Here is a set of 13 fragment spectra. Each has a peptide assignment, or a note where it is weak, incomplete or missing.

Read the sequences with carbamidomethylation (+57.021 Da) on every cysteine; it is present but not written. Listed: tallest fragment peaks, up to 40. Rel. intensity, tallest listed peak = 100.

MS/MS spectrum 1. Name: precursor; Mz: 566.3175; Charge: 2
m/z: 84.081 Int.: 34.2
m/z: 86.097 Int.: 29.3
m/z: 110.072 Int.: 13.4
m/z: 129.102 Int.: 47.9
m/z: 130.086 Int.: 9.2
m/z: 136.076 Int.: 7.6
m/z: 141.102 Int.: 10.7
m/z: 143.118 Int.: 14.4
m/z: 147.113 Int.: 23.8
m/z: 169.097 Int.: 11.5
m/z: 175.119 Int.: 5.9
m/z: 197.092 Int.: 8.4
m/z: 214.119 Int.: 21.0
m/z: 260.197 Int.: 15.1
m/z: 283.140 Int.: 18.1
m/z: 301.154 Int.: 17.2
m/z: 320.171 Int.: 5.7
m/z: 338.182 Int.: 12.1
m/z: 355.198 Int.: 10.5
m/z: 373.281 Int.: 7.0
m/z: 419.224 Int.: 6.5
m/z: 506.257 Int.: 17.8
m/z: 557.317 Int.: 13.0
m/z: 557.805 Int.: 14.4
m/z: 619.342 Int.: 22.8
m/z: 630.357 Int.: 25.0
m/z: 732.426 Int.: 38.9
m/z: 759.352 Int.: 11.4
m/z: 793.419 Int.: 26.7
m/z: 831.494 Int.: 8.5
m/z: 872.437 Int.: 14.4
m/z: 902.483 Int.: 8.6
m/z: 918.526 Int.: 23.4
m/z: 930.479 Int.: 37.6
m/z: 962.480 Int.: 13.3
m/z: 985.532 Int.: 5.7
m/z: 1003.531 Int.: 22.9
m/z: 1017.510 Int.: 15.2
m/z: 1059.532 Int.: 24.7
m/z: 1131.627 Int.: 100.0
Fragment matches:
147.113 → y1 +K
260.197 → y2 +L
373.281 → y3 +I
902.483 → y8
1003.531 → y9 +T
759.352 → b7
872.437 → b8 +I
129.102 → y1-H2O
130.086 → y1-NH3
557.805 → p-NH3²⁺
1131.627 → p
84.081 → imm. K-NH3
86.097 → imm. L/I
Leading candidate: KTS[Formyl]EAVDILK
Probability correct: 0.85
Probably mixed in: VNSVIISTGNK, charge 2, m/z 566.32; its peaks: b2 214.119, y4 419.224, y5 506.257, y6 619.342, y7 732.426, y8 831.494, y9 918.526, b10 985.532

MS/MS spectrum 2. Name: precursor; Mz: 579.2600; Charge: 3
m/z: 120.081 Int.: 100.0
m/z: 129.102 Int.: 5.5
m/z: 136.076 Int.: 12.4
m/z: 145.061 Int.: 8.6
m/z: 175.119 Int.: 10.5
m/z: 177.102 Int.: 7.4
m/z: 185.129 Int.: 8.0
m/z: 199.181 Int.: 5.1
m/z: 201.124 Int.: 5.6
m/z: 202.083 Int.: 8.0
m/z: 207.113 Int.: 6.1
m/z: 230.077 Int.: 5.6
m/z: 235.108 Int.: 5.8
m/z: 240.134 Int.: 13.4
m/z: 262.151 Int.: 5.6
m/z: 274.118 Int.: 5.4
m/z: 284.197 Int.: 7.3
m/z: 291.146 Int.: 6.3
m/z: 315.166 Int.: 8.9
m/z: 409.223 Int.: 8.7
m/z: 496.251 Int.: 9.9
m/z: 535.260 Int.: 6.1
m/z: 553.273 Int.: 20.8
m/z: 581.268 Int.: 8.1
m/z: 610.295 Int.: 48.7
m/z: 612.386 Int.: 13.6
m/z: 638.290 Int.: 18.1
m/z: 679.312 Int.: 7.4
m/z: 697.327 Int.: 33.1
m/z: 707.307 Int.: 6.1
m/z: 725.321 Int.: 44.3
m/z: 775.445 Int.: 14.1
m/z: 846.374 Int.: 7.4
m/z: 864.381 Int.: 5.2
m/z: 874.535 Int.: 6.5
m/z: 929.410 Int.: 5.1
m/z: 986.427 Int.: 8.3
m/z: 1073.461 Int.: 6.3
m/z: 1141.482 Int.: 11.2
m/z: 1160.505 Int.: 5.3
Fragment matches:
175.119 → y1 +R
262.151 → y2 +S
409.223 → y3 +F
496.251 → y4 +S
553.273 → y5 +G
610.295 → y6 +G
725.321 → y7 +S[Formyl]
929.410 → y9 +GF
986.427 → y10 +G
1073.461 → y11 +S
1160.505 → y12 +S
145.061 → b2 +GS
315.166 → b4 +LG
864.381 → b11
535.260 → y5-H2O
707.307 → y7-H2O
240.134 → b3-H2O
846.374 → b11-H2O
201.124 → int. SL
202.083 → int. SGG
207.113 → int. FS-CO
230.077 → int. S[Formyl]GG
235.108 → int. FS
120.081 → imm. F
Leading candidate: GSLGGGFSSGGFS[Formyl]GGSFSR
Probability correct: 0.85

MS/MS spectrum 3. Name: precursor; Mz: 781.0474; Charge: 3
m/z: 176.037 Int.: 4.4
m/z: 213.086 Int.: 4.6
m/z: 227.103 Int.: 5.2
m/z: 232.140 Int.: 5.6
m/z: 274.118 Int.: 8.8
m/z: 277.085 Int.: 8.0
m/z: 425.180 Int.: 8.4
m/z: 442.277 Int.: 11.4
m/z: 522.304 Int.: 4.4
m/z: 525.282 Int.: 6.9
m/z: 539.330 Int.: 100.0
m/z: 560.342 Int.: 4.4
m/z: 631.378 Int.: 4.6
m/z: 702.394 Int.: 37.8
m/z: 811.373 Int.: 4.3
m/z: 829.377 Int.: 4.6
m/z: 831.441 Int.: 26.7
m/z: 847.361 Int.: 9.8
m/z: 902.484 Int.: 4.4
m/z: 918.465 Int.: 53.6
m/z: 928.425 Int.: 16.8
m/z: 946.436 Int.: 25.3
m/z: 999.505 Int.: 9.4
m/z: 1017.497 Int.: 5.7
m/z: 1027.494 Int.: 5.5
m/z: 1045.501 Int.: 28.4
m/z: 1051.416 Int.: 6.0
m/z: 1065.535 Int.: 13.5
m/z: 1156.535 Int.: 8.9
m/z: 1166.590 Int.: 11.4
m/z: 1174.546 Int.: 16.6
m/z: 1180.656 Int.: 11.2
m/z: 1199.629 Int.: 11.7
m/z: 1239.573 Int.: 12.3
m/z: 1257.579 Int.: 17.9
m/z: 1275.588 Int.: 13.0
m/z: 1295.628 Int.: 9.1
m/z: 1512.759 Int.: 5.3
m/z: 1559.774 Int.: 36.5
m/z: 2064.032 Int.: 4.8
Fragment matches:
560.342 → y6
631.378 → y7 +A
831.441 → y9 +AE
902.484 → y10 +A
1199.629 → y13 +PEA
1512.759 → y16 +PES
829.377 → b10
1239.573 → b14
811.373 → b10-H2O
Leading candidate: SID[Dehydrated]GGAAAGFPESPEAAAEAGLVSGK
Probability correct: 0.30

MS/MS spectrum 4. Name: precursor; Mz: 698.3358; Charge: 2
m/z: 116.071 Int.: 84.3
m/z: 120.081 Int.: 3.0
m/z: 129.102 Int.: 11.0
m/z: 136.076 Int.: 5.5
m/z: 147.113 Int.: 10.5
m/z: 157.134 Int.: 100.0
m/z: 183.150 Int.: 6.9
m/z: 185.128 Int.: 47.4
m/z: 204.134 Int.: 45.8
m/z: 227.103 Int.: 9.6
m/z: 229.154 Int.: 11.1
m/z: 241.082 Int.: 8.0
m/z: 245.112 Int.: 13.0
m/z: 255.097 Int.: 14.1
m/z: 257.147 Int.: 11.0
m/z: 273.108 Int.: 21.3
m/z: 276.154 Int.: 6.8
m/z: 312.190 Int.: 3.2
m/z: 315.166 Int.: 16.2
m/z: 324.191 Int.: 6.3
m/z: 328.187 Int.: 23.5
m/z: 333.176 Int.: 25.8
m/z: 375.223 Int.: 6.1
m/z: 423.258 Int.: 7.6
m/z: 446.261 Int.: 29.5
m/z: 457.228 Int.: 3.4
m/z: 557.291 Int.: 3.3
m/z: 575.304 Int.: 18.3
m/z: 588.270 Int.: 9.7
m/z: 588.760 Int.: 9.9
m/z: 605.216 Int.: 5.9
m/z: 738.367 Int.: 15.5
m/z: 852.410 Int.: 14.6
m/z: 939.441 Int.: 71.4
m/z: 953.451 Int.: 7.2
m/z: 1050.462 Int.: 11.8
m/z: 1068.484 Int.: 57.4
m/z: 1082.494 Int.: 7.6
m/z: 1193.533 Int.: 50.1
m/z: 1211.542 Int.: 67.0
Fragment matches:
147.113 → y1 +K
204.134 → y2 +G
333.176 → y3 +E
446.261 → y4 +L
575.304 → y5 +E
738.367 → y6 +Y
852.410 → y7 +N
939.441 → y8 +S
1068.484 → y9 +E
1211.542 → y10 +E[Methyl]
185.128 → b2 +AL
328.187 → b3 +E[Methyl]
457.228 → b4 +E
129.102 → y1-H2O
315.166 → y3-H2O
557.291 → y5-H2O
1193.533 → y10-H2O
157.134 → a2
229.154 → int. LE[Methyl]-CO
245.112 → int. E[Methyl]E-CO
255.097 → int. E[Methyl]E-H2O
257.147 → int. LE[Methyl]
273.108 → int. E[Methyl]E
136.076 → imm. Y
Leading candidate: ALE[Methyl]ESNYELEGK
Probability correct: 0.90

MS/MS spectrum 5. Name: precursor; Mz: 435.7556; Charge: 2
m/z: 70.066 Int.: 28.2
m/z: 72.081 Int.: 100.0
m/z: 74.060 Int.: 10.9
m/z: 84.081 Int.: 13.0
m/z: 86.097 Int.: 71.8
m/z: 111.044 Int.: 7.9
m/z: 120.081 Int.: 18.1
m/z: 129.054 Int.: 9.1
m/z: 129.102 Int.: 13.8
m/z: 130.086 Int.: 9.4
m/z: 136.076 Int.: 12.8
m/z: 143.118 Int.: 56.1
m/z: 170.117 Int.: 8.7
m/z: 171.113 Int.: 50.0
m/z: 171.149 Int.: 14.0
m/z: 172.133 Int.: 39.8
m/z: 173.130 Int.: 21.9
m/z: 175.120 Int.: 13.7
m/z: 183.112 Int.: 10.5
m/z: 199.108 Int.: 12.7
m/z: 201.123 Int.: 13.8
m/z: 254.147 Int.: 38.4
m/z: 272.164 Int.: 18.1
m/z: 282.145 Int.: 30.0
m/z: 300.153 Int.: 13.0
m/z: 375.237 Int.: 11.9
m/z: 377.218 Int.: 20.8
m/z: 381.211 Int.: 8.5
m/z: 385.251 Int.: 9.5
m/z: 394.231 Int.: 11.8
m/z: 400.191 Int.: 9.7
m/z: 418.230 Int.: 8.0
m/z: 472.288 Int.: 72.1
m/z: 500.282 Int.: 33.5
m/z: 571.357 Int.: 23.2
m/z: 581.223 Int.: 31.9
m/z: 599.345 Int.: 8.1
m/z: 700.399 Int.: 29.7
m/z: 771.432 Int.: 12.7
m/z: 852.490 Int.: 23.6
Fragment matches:
175.120 → y1 +R
385.251 → y3 +LP
472.288 → y4 +S
571.357 → y5 +V
700.399 → y6 +T[Formyl]
771.432 → y7 +A
171.113 → b2 +VA
300.153 → b3 +T[Formyl]
599.345 → b6 +VSL
377.218 → y7-H2O²⁺
282.145 → b3-H2O
381.211 → b4-H2O
143.118 → a2
272.164 → a3
173.130 → int. SL-CO
183.112 → int. SL-H2O
201.123 → int. SL
70.066 → imm. P
72.081 → imm. V
86.097 → imm. L/I
Leading candidate: VAT[Formyl]VSLPR
Probability correct: 0.90

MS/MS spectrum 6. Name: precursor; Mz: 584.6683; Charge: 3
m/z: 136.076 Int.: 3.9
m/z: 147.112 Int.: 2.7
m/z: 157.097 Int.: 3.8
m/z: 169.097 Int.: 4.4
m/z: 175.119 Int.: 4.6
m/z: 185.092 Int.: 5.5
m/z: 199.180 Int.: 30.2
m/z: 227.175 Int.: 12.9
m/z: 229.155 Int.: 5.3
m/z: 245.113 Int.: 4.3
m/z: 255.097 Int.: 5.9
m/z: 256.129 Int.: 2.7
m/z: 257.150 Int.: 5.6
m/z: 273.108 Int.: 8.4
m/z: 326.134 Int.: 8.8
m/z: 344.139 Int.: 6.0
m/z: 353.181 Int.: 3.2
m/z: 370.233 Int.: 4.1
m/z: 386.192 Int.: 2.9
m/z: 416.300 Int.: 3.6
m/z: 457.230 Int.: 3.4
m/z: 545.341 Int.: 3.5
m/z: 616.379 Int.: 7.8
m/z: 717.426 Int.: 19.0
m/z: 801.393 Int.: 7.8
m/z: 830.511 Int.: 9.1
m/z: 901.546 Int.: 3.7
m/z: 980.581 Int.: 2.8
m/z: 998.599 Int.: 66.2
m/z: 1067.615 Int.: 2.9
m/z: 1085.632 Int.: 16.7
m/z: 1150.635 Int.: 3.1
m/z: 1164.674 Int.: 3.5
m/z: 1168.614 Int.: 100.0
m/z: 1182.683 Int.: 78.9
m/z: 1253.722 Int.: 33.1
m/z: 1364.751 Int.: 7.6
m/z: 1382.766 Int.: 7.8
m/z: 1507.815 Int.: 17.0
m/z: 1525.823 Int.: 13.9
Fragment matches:
147.112 → y1 +K
416.300 → y3 +LR
545.341 → y4 +E
616.379 → y5 +A
717.426 → y6 +T
830.511 → y7 +L
901.546 → y8 +A
998.599 → y9 +P
1085.632 → y10 +S
1182.683 → y11 +P
1253.722 → y12 +A
1382.766 → y13 +E
1525.823 → y14 +E[Methyl]
227.175 → b2 +LL
370.233 → b3 +E[Methyl]
980.581 → y9-H2O
1067.615 → y10-H2O
1164.674 → y11-H2O
1364.751 → y13-H2O
1507.815 → y14-H2O
199.180 → a2
157.097 → int. PS-CO
169.097 → int. AP
185.092 → int. PS
229.155 → int. LE[Methyl]-CO
245.113 → int. E[Methyl]E-CO
255.097 → int. E[Methyl]E-H2O
256.129 → int. APS
257.150 → int. LE[Methyl]
273.108 → int. E[Methyl]E
353.181 → int. APSP
386.192 → int. LE[Methyl]E
457.230 → int. LE[Methyl]EA
Leading candidate: LLE[Methyl]EAPSPALTAELRK
Probability correct: 0.90

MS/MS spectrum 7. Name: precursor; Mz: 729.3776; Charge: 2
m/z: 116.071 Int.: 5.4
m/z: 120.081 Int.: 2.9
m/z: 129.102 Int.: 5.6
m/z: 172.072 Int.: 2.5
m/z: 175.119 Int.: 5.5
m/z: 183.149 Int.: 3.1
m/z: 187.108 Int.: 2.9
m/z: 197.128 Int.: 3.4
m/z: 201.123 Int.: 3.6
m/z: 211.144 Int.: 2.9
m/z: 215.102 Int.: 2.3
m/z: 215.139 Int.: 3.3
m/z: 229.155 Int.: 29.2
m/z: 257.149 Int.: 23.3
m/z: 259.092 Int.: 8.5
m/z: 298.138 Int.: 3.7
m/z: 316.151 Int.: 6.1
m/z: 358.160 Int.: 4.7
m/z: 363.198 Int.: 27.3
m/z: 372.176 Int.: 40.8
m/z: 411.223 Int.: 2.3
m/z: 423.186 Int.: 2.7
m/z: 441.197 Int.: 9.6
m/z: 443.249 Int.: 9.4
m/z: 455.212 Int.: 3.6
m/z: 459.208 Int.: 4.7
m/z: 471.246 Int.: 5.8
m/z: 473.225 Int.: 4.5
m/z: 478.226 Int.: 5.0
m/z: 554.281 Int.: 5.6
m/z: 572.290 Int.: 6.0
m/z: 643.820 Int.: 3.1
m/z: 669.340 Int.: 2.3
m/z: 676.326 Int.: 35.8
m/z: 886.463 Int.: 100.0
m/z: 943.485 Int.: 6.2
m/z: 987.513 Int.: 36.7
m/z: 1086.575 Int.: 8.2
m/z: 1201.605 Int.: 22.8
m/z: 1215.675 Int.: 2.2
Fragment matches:
175.119 → y1 +R
363.198 → y3 +ST
478.226 → y4 +D
676.326 → y6 +PT
886.463 → y8 +PI
987.513 → y9 +T
1086.575 → y10 +V
1201.605 → y11 +D
257.149 → b2 +IE[Methyl]
372.176 → b3 +D
471.246 → b4 +V
572.290 → b5 +T
669.340 → b6 +P
554.281 → b5-H2O
229.155 → a2
443.249 → a4
183.149 → int. PI-CO
187.108 → int. DV-CO
201.123 → int. VT
211.144 → int. PI
215.102 → int. DV
259.092 → int. E[Methyl]D
298.138 → int. DVT-H2O
316.151 → int. DVT
358.160 → int. E[Methyl]DV
459.208 → int. E[Methyl]DVT
Leading candidate: IE[Methyl]DVTPIPTDSTR
Probability correct: 0.90

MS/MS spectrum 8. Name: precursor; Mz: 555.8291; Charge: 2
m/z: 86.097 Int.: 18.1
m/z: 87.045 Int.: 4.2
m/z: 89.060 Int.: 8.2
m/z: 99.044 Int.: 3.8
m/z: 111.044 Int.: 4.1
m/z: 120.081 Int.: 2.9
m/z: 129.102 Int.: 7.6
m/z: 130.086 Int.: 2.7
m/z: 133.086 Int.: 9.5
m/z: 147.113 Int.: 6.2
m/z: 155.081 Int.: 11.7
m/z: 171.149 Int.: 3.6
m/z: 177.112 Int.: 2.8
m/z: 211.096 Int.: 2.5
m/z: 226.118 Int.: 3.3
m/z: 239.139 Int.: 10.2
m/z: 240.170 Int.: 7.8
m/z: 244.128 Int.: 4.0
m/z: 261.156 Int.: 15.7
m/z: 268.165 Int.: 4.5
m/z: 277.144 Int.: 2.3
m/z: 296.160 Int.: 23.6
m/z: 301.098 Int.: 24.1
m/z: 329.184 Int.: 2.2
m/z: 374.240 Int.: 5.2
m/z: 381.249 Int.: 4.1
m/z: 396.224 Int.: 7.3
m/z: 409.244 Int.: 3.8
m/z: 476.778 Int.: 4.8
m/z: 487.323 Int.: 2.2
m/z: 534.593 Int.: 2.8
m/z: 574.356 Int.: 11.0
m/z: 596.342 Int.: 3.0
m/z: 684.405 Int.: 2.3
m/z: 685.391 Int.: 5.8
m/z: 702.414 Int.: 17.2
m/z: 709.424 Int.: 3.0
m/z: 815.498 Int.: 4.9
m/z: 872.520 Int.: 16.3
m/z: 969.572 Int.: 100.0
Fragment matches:
147.113 → y1 +K
261.156 → y2 +N
374.240 → y3 +I
487.323 → y4 +L
574.356 → y5 +S
702.414 → y6 +Q
815.498 → y7 +I
872.520 → y8 +G
969.572 → y9 +P
239.139 → b2 +[Formyl]-IP
296.160 → b3 +G
409.244 → b4 +I
129.102 → y1-H2O
130.086 → y1-NH3
244.128 → y2-NH3
684.405 → y6-H2O
685.391 → y6-NH3
476.778 → y9-NH3²⁺
268.165 → a3
381.249 → a4
155.081 → int. PG
329.184 → int. IQS
396.224 → int. PGIQ
596.342 → int. PGIQSL
86.097 → imm. L/I
Leading candidate: [Formyl]-IPGIQSLINK
Probability correct: 0.85

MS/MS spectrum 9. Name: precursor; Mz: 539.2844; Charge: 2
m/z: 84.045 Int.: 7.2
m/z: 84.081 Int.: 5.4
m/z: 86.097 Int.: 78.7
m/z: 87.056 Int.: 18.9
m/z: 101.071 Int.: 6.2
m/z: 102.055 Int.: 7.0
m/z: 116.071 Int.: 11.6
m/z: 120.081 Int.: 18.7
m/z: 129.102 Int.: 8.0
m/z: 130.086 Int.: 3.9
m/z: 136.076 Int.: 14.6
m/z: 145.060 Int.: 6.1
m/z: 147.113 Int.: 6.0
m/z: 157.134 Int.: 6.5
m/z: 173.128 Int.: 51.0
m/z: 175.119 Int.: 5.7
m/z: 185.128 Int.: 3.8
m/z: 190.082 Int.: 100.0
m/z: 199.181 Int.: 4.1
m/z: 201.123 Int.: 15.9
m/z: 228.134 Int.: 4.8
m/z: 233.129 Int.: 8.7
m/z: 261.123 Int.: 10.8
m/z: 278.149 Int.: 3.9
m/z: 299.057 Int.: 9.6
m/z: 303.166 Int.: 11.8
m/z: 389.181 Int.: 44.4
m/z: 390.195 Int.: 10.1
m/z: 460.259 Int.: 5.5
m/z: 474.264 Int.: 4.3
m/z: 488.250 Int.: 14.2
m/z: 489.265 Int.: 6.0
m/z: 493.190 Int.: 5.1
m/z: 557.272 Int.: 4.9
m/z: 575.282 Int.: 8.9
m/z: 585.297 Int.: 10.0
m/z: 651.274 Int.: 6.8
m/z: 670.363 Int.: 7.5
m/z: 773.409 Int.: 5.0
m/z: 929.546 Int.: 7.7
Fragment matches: none
Leading candidate: no confident match

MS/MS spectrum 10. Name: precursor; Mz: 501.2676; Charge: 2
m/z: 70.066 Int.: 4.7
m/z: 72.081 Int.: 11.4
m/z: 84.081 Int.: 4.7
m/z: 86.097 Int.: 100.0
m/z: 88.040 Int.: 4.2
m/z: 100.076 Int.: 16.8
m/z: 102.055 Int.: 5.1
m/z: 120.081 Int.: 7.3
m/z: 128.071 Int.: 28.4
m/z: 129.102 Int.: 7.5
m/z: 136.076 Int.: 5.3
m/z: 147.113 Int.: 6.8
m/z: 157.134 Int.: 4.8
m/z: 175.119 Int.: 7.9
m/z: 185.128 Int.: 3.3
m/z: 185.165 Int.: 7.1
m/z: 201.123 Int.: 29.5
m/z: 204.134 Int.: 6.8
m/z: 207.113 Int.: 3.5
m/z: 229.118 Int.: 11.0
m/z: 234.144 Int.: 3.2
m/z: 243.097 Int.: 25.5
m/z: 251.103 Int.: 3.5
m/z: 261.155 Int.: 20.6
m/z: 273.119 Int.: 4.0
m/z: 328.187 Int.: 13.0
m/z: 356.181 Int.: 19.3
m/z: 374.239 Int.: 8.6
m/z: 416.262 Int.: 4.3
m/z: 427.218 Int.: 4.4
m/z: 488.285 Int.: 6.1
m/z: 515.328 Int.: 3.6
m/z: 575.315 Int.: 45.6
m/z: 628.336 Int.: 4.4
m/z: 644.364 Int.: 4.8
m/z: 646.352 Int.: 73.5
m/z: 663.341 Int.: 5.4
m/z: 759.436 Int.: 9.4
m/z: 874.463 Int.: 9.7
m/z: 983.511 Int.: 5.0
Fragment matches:
175.119 → y1 +R
416.262 → y3 +LQ
515.328 → y4 +V
644.364 → y5 +E
229.118 → b2 +[Formyl]-LS
201.123 → a2
72.081 → imm. V
86.097 → imm. L/I
102.055 → imm. E
Leading candidate: [Formyl]-LSEEVLQR
Probability correct: 0.65
Close rivals: LS[Formyl]EEVLQR (confidence 0.10)
The doubt is over which residue is modified.

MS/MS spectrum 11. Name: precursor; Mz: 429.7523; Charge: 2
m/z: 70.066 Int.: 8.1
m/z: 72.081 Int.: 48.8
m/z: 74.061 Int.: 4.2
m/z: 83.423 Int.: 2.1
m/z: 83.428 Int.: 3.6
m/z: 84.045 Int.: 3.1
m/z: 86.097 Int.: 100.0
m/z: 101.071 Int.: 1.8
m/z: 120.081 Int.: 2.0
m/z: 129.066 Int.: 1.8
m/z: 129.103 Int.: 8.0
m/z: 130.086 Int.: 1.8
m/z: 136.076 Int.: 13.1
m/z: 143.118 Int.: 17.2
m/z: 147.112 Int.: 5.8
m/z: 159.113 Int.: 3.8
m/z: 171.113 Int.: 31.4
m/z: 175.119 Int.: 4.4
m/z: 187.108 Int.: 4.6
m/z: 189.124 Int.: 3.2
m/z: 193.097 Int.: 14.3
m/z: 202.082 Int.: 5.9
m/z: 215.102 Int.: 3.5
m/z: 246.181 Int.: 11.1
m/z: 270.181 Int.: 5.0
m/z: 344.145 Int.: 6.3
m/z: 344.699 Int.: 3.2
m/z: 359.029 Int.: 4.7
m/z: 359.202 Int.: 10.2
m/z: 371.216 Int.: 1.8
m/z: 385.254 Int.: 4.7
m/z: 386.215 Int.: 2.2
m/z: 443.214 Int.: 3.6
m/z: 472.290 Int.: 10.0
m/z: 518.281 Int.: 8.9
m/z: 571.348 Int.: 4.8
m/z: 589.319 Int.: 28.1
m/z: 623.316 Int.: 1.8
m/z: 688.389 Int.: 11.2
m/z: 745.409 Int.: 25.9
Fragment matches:
147.112 → y1 +K
246.181 → y2 +V
518.281 → y4 +E[Methyl]E
589.319 → y5 +A
688.389 → y6 +V
344.699 → y6²⁺
745.409 → y7 +G
171.113 → b2 +LG
270.181 → b3 +V
129.103 → y1-H2O
130.086 → y1-NH3
143.118 → a2
187.108 → int. AE[Methyl]-CO
215.102 → int. AE[Methyl]
344.145 → int. AE[Methyl]E
443.214 → int. VAE[Methyl]E
72.081 → imm. V
84.045 → imm. E-H2O
86.097 → imm. L/I
Leading candidate: LGVAE[Methyl]EVK
Probability correct: 0.45
Close rivals: LGVAEE[Methyl]VK (confidence 0.45)
The doubt is over which residue is modified.

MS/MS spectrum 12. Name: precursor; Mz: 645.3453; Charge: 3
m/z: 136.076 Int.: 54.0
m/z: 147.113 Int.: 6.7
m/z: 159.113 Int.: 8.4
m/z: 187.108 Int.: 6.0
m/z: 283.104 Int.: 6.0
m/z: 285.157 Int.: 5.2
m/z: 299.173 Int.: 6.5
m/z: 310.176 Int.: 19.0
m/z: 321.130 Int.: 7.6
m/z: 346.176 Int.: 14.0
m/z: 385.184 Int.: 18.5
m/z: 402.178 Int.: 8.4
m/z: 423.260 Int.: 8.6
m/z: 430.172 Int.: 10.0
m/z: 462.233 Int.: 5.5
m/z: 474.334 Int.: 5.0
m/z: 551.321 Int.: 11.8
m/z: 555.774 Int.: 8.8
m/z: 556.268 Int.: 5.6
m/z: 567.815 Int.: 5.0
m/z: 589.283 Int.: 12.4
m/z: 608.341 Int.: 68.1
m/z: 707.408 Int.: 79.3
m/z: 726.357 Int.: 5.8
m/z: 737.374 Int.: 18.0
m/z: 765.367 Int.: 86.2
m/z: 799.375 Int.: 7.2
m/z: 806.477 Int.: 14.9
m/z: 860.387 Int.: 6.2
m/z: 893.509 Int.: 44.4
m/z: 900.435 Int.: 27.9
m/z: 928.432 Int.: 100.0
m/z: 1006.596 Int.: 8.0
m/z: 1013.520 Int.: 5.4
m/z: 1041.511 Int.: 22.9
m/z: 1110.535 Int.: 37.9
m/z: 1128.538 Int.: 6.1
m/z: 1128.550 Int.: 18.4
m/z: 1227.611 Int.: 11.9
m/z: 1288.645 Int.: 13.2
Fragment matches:
147.113 → y1 +K
310.176 → y2 +Y
423.260 → y3 +L
551.321 → y5 +GA
608.341 → y6 +G
707.408 → y7 +V
806.477 → y8 +V
893.509 → y9 +S
1006.596 → y10 +L
385.184 → b3 +[Formyl]-AER
765.367 → b6 +PPW
928.432 → b7 +Y
1041.511 → b8 +L
1128.550 → b9 +S
1227.611 → b10 +V
1110.535 → b9-H2O
555.774 → b9-H2O²⁺
556.268 → b9-NH3²⁺
737.374 → a6
900.435 → a7
1013.520 → a8
159.113 → int. SV-CO
187.108 → int. SV
285.157 → int. VGGA
299.173 → int. GGAL
136.076 → imm. Y
Leading candidate: [Formyl]-AERPPWYLSVVGGALYK
Probability correct: 0.80

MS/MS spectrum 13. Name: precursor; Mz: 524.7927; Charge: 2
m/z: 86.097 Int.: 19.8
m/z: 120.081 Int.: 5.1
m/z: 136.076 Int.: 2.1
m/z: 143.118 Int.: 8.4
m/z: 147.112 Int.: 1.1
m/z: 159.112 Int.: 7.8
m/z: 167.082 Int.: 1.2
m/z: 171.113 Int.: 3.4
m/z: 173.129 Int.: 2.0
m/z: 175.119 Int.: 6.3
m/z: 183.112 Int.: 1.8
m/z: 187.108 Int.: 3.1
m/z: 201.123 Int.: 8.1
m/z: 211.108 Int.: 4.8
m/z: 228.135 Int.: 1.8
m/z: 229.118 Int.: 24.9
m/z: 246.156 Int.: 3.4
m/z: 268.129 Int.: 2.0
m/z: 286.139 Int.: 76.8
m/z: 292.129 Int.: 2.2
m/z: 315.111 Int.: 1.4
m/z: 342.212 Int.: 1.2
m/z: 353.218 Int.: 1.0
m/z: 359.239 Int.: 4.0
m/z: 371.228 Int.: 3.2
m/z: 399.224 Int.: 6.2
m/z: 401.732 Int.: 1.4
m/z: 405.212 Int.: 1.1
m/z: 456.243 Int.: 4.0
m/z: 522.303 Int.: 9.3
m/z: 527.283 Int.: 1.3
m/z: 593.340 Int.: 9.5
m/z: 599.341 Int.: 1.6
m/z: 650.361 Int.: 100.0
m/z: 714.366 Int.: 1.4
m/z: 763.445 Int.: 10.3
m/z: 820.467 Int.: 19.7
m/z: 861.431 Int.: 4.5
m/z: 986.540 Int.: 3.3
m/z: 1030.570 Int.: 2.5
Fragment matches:
175.119 → y1 +R
246.156 → y2 +A
359.239 → y3 +L
522.303 → y4 +Y
593.340 → y5 +A
650.361 → y6 +G
763.445 → y7 +I
820.467 → y8 +G
229.118 → b2 +[Formyl]-TV
286.139 → b3 +G
399.224 → b4 +I
456.243 → b5 +G
527.283 → b6 +A
342.212 → y3-NH3
211.108 → b2-H2O
268.129 → b3-H2O
201.123 → a2
371.228 → a4
143.118 → int. GI-CO
171.113 → int. GI
228.135 → int. GIG
292.129 → int. GAY
405.212 → int. IGAY
86.097 → imm. L/I
136.076 → imm. Y
Leading candidate: [Formyl]-TVGIGAYLAR
Probability correct: 0.85
Close rivals: T[Formyl]VGIGAYLAR (confidence 0.05)
The doubt is over which residue is modified.

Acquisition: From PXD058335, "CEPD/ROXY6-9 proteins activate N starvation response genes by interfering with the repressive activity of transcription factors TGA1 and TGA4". Organism(s): Arabidopsis thaliana. Protease for the digest: trypsin. The measurements were made on Q Exactive HF. Note that fragments of known charge are reported as if singly charged.